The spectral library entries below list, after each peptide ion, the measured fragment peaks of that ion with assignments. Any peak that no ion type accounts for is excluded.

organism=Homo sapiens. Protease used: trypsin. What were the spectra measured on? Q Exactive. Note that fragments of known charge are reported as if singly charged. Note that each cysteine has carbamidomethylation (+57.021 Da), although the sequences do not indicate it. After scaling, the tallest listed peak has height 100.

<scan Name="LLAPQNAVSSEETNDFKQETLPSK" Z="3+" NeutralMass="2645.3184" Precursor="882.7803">
<mz_array>186.089 198.123 199.180 216.138 226.118 227.175 234.144 285.155 298.213 313.187 314.147 331.197 340.159 411.197 444.279 510.266 539.300 674.377 704.366 802.420 1118.037 1126.541 1192.639 1407.719 1536.741 1647.802 1665.820 1839.858 1938.931 2009.967 2124.014 2332.093 2349.120</mz_array>
<intensity_array>2 4 34 2 23 43 4 6 9 4 2 70 13 17 4 4 4 2 2 4 4 3 2 2 2 16 57 12 16 12 34 13 100</intensity_array>
<label>"int(NA)" "int(PQ-CO)" "a2" "y2-H2O" "int(PQ)" "b2" "y2" "int(NAV)" "b3" "y3-H2O" "int(QNA)" "y3" "int(PQN)" "int(APQN)" "y4" "int(PQNAV)" "y9^2" "y6" "y12^2" "y7" "y20-NH3^2" "y20^2" "y10" "y12" "y13" "y14-H2O" "y14" "y16" "y17" "y18" "y19" "y21-NH3" "y21"</label>
</scan>
Estimated confidence: high, 99%

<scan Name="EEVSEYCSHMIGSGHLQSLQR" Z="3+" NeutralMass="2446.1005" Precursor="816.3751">
<mz_array>175.119 217.081 231.098 241.082 259.092 340.150 427.183 441.251 503.293 516.171 541.787 631.347 697.324 744.436 937.438 1025.548 1045.492 1082.575 1195.663 1326.693 1463.759 1550.783 1710.813 2189.009</mz_array>
<intensity_array>28 9 62 33 100 15 13 6 10 7 9 28 9 28 35 8 41 80 28 27 36 43 34 40</intensity_array>
<label>"y1" "int(SE)" "a2" "b2-H2O" "b2" "b3-H2O" "b4-H2O" "y7^2" "y4" "int(CSHM)" "y10^2" "y5" "y18^3" "y6" "y16^2" "y9" "y18^2" "y10" "y11" "y12" "y13" "y14" "y15" "y19"</label>
</scan>
Estimated confidence: high, 99%